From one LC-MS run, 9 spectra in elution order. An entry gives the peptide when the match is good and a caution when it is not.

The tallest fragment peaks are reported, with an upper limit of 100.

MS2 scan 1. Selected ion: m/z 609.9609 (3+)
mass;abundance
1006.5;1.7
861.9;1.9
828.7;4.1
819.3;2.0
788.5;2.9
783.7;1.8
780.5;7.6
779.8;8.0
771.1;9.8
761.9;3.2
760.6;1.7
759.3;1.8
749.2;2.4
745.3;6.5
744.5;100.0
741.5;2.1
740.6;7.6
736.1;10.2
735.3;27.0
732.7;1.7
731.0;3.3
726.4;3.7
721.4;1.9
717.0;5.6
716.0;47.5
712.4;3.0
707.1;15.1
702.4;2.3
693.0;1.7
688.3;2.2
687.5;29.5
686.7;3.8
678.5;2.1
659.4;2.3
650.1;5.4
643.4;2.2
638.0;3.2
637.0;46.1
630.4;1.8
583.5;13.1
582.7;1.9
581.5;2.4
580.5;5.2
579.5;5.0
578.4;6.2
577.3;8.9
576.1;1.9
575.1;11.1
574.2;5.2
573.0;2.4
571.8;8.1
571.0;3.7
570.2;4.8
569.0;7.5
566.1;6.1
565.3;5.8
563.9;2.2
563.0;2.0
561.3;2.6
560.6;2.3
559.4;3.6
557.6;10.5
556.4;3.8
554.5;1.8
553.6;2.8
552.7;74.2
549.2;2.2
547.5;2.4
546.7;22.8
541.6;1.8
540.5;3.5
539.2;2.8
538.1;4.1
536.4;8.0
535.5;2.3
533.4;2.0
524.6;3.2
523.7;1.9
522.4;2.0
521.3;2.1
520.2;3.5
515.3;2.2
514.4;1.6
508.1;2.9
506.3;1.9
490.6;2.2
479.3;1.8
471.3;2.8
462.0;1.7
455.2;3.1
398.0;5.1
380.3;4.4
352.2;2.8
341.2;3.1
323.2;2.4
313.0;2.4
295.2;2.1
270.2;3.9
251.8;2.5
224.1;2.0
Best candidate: DGPAGGTGGSGGPGGSLGSR(+14.02)GR - likely / DGPAGGTGGSGGPGGSLGSRGR(+14.02) - unlikely
Positional isomers that this scan does not fully resolve.
Observed mass: 1826.861 Da
Ion assignments under the best match: 270.2 b3 | 341.2 b4 | 455.2 b6 | 536.4 y12++ | 552.7 y20+++ | 556.4 b7 | 571.8 y21+++ | 637.0 y15++ | 659.4 y6 | 687.5 y16++ | 707.1 y17-H2O++ | 716.0 y17++ | 735.3 y18-H2O++ | 744.5 y18++ | 771.1 y19-H2O++

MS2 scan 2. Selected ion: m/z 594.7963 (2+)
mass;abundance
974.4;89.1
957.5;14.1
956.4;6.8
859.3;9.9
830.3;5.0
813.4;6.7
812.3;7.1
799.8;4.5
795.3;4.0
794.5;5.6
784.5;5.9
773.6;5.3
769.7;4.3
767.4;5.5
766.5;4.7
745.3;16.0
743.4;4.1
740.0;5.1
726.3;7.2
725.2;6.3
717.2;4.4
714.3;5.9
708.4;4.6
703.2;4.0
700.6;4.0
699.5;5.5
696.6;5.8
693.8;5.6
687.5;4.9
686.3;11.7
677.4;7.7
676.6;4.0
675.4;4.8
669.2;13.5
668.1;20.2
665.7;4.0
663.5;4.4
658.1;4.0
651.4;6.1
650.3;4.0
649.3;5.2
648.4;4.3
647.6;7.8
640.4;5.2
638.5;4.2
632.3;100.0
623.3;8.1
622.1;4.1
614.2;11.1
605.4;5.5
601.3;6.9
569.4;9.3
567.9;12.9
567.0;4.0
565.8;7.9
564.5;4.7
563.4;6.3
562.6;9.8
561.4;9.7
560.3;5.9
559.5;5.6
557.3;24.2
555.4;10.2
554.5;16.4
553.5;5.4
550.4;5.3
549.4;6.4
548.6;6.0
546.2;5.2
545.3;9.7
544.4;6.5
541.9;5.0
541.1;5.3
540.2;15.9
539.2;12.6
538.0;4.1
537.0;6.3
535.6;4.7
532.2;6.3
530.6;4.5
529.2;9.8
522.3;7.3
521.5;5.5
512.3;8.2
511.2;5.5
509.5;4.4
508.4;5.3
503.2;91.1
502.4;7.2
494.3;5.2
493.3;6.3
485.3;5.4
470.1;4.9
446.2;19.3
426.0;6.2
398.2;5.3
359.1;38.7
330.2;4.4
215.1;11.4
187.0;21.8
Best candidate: TIS(+27.99)NLEGSPSR - probable
Modified residues: formylation on S3
Elemental formula: C48H81N15O20
Theoretical neutral mass: 1187.5782 Da
Matched intensity: 52%
Observed mass: 1187.578 Da
Stretches of unproven order: T1-I2, P9-R11
Ion assignments: 187.0 a2 | 215.1 b2 | 330.2 b3 | 359.1 y3 | 446.2 y4 | 503.2 y5 | 539.2 b5-H2O | 540.2 b5-NH3 | 541.1 b5-NH3 isotope | 557.3 b5 | 614.2 y6-H2O | 632.3 y6 | 686.3 b6 | 687.5 b6 isotope | 726.3 b7-NH3 | 743.4 b7 | 745.3 y7 | 812.3 b8-H2O | 830.3 b8 | 859.3 y8 | 956.4 y9-H2O | 957.5 y9-NH3 | 974.4 y9

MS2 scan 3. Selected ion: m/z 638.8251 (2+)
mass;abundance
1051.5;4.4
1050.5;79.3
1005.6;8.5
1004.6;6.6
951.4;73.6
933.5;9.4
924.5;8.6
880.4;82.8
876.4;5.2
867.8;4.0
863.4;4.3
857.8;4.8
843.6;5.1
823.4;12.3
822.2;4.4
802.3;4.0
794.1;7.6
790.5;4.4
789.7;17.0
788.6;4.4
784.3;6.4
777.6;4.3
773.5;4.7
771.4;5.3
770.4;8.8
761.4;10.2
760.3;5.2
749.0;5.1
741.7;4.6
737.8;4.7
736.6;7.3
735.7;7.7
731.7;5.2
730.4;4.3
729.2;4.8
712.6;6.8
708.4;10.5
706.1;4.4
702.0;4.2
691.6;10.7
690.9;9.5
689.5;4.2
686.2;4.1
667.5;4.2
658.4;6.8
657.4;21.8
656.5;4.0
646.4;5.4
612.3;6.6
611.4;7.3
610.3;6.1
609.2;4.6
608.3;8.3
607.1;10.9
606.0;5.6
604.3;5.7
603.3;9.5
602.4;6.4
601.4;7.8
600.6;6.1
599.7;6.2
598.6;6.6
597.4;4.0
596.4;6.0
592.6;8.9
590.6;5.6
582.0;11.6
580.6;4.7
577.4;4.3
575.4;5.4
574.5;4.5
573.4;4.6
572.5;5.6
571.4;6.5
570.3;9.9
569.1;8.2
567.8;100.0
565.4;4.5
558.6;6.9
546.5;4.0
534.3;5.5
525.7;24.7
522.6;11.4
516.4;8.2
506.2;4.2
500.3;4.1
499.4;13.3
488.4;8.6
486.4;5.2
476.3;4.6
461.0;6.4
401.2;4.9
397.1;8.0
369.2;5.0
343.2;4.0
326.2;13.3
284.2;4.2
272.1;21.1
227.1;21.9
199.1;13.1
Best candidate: ILVAGDTMDS(+27.99)VK - probable
Modified residues: formylation on S10
Elemental formula: C54H93N13O20S
Theoretical neutral mass: 1275.6381 Da
Matched intensity: 35%
Observed mass: 1275.636 Da
Stretches of unproven order: M8-K12
Ion assignments: 199.1 a2 | 227.1 b2 | 326.2 b3 | 343.2 y3-H2O | 525.7 y10++ | 607.1 y5 | 708.4 y6 | 823.4 y7 | 880.4 y8 | 933.5 y9-H2O | 951.4 y9 | 1050.5 y10 | 1051.5 y10 isotope

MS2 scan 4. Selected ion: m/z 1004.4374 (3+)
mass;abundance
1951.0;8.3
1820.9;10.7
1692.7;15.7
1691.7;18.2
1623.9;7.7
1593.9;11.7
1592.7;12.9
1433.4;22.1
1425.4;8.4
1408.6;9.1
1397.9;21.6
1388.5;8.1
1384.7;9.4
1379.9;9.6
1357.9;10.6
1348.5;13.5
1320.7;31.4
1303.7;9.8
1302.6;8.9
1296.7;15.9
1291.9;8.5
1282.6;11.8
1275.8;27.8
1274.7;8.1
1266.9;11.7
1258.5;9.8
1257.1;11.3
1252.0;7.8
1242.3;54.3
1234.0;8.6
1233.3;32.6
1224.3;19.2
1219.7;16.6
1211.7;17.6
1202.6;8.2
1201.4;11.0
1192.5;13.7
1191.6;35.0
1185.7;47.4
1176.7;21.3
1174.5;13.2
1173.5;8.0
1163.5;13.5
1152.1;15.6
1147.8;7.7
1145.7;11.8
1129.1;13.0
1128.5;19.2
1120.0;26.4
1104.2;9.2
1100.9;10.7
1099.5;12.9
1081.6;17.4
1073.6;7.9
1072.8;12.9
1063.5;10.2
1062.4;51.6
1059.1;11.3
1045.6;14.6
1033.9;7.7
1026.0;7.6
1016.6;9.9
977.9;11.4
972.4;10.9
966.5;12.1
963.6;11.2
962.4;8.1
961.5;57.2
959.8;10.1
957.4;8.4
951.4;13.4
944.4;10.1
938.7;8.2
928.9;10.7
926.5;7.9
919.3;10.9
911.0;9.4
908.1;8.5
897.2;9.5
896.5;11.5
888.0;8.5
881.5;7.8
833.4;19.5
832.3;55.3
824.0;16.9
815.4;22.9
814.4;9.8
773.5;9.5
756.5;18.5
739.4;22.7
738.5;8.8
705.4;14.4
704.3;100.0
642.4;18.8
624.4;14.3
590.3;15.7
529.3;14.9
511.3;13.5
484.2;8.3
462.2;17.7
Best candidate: TAAWVLNN(+0.98)GQYEEDVEETEQNQDEAK - probable / TAAWVLNNGQ(+0.98)YEEDVEETEQNQDEAK - unlikely
Positional isomers that this scan does not fully resolve.
Modified residues: deamidation on N8
Elemental formula: C126H187N33O53
Theoretical neutral mass: 3010.2952 Da
Matched intensity: 59%
Observed mass: 3010.290 Da
Stretches of unproven order: T1-A3, W4-V5, N8-Y11, E12-D14, D23-E24
Ion assignments under the best match: 462.2 y4 | 511.3 b5-H2O | 529.3 b5 | 590.3 y5 | 624.4 b6-H2O | 642.4 b6 | 704.3 y6 | 705.4 y6 isotope | 739.4 b13++ or b7-NH3 | 756.5 b7 | 815.4 y7-NH3 | 832.3 y7 | 833.4 y7 isotope | 911.0 b16++ | 944.4 y8-NH3 | 961.5 y8 | 962.4 y8 isotope | 966.5 b17-H2O++ | 1026.0 b18++ | 1062.4 y9 | 1063.5 y9 isotope | 1081.6 b19-H2O++ | 1128.5 y19++ | 1173.5 y10-H2O | 1174.5 y10-NH3 | 1185.7 y20++ | 1191.6 y10 | 1192.5 y10 isotope | 1202.6 b21-H2O++ or b11-NH3 | 1211.7 b21++ | 1219.7 b11 | 1242.3 y21++ | 1275.8 b22++ | 1320.7 y11 | 1384.7 y23++ | 1397.9 b24++ | 1433.4 b25++ | 1592.7 b14 | 1593.9 b14 isotope | 1691.7 b15 | 1692.7 b15 isotope | 1820.9 b16

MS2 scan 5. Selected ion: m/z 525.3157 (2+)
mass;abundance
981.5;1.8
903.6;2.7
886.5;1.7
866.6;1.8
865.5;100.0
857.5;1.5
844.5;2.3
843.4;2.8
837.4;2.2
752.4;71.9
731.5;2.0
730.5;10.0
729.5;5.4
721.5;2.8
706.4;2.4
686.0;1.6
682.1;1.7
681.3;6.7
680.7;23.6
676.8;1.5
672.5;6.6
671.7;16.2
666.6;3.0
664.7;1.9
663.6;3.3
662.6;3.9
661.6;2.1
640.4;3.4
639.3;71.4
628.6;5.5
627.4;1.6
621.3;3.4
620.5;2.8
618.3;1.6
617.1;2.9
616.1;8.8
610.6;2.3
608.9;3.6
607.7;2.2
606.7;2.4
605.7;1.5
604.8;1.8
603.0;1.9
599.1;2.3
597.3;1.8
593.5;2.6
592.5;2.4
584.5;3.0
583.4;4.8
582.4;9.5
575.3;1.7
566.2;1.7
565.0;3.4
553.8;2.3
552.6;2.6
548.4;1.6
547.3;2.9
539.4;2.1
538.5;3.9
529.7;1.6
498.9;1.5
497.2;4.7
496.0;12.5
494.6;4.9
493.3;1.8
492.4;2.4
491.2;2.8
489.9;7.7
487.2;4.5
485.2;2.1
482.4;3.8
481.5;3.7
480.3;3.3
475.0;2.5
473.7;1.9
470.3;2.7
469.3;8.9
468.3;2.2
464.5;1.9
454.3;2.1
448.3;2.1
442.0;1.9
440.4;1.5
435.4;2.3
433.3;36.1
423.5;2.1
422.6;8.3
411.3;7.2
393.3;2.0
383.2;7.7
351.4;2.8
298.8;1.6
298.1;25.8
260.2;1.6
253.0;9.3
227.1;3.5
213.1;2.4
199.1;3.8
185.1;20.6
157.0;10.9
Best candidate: ALLLST(+27.99)YIK - probable
Modified residues: formylation on T6
Elemental formula: C50H84N10O14
Theoretical neutral mass: 1048.6168 Da
Matched intensity: 53%
Observed mass: 1048.617 Da
Stretches of unproven order: A1-L2, S5-I8
Ion assignments: 157.0 a2 | 185.1 b2 | 298.1 b3 | 411.3 b4 | 433.3 y7++ | 480.3 b5-H2O | 621.3 y5-H2O | 639.3 y5 | 640.4 y5 isotope | 752.4 y6 | 865.5 y7 | 866.6 y7 isotope | 903.6 b8

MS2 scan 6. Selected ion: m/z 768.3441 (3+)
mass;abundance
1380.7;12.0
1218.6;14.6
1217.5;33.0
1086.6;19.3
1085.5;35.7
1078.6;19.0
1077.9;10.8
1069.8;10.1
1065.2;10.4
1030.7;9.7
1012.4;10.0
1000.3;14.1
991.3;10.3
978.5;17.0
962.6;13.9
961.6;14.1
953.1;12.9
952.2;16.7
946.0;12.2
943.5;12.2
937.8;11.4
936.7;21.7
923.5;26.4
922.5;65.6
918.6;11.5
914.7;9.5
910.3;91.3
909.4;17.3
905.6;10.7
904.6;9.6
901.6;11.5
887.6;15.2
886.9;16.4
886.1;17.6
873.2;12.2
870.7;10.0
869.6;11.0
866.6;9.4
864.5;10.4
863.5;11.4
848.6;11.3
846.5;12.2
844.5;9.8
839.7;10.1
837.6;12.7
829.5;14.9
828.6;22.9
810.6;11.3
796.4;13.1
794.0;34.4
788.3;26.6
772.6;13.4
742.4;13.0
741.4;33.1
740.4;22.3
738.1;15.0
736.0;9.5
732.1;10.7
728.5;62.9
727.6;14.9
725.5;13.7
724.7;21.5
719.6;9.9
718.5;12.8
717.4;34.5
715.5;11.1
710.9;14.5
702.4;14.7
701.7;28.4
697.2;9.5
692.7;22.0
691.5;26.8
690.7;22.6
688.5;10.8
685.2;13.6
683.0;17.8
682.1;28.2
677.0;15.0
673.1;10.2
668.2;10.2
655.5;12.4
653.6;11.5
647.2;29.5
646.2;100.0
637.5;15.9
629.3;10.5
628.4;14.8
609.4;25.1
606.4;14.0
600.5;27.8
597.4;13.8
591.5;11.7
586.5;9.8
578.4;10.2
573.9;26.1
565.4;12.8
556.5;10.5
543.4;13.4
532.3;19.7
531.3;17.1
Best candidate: SSEYHLEDNAAYYLNDLER via the M+1 peak - probable
Modified residues: none
Elemental formula: C100H144N26O37
Theoretical neutral mass: 2301.0186 Da
Matched intensity: 31%
Observed mass: 2302.010 Da (M+1 peak)
Stretches of unproven order: S1-Y4, H5-L6, E7-A10, L17-R19
Ion assignments: 532.3 y4 | 573.9 b10++ | 609.4 b11++ | 646.2 y5 | 647.2 y5 isotope | 690.7 b12++ | 717.4 b6 | 718.5 b6 isotope | 741.4 y6-H2O | 772.6 b13++ | 886.1 b15++ | 918.6 y15++ | 922.5 y7 | 923.5 y7 isotope | 943.5 b16++ | 1085.5 y8 | 1086.6 y8 isotope | 1217.5 b11 | 1218.6 b11 isotope | 1380.7 b12

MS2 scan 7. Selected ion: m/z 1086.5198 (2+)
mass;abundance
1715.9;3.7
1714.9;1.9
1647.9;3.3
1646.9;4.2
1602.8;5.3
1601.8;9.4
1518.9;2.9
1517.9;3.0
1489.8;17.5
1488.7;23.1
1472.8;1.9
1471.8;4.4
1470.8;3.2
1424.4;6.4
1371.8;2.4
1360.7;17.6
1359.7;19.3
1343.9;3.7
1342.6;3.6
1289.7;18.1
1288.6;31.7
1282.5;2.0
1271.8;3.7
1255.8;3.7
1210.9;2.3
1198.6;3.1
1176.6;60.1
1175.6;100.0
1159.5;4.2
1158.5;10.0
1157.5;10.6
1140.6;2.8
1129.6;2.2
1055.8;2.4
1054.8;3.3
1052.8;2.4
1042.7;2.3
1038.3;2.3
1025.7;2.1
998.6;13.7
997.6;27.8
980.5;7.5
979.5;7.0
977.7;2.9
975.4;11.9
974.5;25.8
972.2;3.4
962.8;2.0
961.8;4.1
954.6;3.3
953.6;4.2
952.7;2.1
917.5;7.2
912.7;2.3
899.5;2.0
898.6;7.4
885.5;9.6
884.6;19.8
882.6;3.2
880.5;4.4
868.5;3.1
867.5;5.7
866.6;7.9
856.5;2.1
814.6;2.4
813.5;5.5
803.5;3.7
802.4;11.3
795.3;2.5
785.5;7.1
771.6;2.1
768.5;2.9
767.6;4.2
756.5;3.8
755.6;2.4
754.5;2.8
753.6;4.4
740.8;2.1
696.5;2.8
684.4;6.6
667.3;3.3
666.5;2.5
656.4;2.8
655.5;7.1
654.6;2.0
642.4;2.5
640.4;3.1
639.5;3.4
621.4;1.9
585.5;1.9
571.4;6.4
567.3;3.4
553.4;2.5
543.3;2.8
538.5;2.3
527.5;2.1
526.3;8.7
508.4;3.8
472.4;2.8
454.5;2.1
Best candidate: VTEQLIEAISNGDFES(+27.99)YTK - possible / VTEQLIEAISNGDFESYT(+27.99)K - unlikely
Positional isomers that this scan does not fully resolve.
Observed mass: 2171.025 Da
Ion assignments under the best match: 508.4 y4-H2O | 526.3 y4 | 527.5 y4 isotope | 543.3 a5 | 553.4 b5-H2O | 571.4 b5 | 655.5 y5 | 666.5 b6-H2O | 667.3 b6-NH3 | 684.4 b6 | 785.5 a7 | 802.4 y6 | 803.5 y6 isotope | 813.5 b7 | 814.6 b7 isotope | 856.5 a8 | 866.6 b8-H2O | 884.6 b8 | 885.5 b8 isotope | 917.5 y7 | 974.5 y8 | 975.4 y8 isotope | 979.5 b9-H2O | 980.5 b9-NH3 | 997.6 b9 | 998.6 b9 isotope | 1157.5 y10-H2O | 1175.6 y10 | 1176.6 y10 isotope | 1198.6 b11 | 1255.8 b12 | 1288.6 y11 | 1289.7 y11 isotope | 1342.6 y12-NH3 | 1359.7 y12 | 1360.7 y12 isotope | 1470.8 y13-H2O | 1471.8 y13-NH3 | 1472.8 y13-NH3 isotope | 1488.7 y13 | 1489.8 y13 isotope | 1517.9 b14 | 1518.9 b14 isotope | 1601.8 y14 | 1602.8 y14 isotope | 1646.9 b15 | 1647.9 b15 isotope | 1714.9 y15

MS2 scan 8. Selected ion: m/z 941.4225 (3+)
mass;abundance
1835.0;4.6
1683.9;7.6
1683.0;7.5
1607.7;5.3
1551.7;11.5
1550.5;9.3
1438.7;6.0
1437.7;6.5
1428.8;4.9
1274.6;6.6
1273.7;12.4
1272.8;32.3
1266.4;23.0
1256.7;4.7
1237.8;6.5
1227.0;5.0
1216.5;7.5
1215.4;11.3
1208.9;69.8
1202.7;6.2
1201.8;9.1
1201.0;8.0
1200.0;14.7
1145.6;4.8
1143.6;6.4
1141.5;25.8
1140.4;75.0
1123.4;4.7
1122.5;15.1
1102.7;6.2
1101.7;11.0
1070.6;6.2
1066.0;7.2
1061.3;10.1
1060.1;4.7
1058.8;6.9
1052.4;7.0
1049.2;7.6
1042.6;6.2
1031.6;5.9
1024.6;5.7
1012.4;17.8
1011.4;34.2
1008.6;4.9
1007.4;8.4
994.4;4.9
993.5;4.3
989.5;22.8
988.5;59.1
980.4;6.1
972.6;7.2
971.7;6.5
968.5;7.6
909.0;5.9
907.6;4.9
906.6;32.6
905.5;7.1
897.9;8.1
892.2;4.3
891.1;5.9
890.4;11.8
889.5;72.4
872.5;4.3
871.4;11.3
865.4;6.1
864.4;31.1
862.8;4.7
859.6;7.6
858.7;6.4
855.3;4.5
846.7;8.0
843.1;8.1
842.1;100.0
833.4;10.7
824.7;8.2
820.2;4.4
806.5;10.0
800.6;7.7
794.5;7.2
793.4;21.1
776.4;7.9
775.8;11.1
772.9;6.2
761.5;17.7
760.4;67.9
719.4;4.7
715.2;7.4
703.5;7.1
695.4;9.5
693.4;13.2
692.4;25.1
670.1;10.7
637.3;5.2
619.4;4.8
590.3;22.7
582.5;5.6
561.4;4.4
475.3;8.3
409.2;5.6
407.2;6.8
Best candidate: MC(+57.02)DPGMTAFEPEALGNLVEGLDFH(+15.99)R - likely
Observed mass: 2821.246 Da
Ion assignments: 407.2 b3 | 475.3 y3 | 590.3 y4 | 692.4 b6 | 703.5 y5 | 719.4 b13++ | 760.4 y6 | 761.5 y6 isotope | 775.8 b14++ | 793.4 b7 or y14++ | 806.5 y22+++ | 833.4 y15-NH3++ or y15-H2O++ | 842.1 y15++ | 864.4 b8 | 865.4 b8 isotope | 871.4 y7-H2O | 889.5 y7 | 890.4 y7 isotope | 906.6 y16++ | 909.0 b17-H2O++ | 988.5 y8 | 989.5 y8 isotope | 993.5 b9-H2O | 1011.4 b9 | 1012.4 b9 isotope | 1066.0 y19++ | 1101.7 y9 | 1102.7 y9 isotope | 1122.5 b10-H2O | 1123.4 b10-H2O isotope | 1140.4 b10 | 1141.5 b10 isotope | 1208.9 y22++ | 1266.4 y23++ | 1272.8 y11 | 1273.7 y11 isotope | 1437.7 b13 | 1438.7 b13 isotope | 1607.7 b15 | 1683.0 y15 | 1683.9 y15 isotope

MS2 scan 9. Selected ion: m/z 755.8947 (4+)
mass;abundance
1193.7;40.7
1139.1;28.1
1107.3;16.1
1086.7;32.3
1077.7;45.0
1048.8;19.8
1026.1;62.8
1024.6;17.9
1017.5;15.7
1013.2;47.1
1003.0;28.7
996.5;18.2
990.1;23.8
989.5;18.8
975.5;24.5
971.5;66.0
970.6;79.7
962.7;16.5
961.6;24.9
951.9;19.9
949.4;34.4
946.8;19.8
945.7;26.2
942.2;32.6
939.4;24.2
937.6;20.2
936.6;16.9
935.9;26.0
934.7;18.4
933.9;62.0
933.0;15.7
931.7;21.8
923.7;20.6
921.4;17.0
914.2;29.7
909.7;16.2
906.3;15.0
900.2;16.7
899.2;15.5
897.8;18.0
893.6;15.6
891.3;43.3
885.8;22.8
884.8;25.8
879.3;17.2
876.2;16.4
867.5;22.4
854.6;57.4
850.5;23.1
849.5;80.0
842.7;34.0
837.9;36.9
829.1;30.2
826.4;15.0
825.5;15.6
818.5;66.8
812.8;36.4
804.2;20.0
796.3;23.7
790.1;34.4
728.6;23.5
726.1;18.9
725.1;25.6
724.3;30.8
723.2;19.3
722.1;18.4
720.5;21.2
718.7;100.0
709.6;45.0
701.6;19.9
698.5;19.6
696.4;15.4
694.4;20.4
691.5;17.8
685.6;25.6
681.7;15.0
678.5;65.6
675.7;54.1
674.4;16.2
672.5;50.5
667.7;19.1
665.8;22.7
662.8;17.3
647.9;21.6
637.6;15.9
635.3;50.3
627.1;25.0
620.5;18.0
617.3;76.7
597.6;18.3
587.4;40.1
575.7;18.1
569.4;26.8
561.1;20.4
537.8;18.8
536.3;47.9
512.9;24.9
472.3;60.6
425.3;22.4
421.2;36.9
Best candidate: no reliable match
Observed mass: 3019.550 Da

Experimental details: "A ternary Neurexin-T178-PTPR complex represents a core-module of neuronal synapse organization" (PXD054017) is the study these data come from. The study's record names Mus musculus and Rattus norvegicus. Conditions of this sample: material: brain membrane fraction; genotype: NRX3 knockout; treatment: affinity purification with anti-NRX3; method: Orbitrap Elite, CID top10. For digestion, trypsin was used. Precursors were fragmented using CID. Fragment m/z values are accurate only to about 0.5.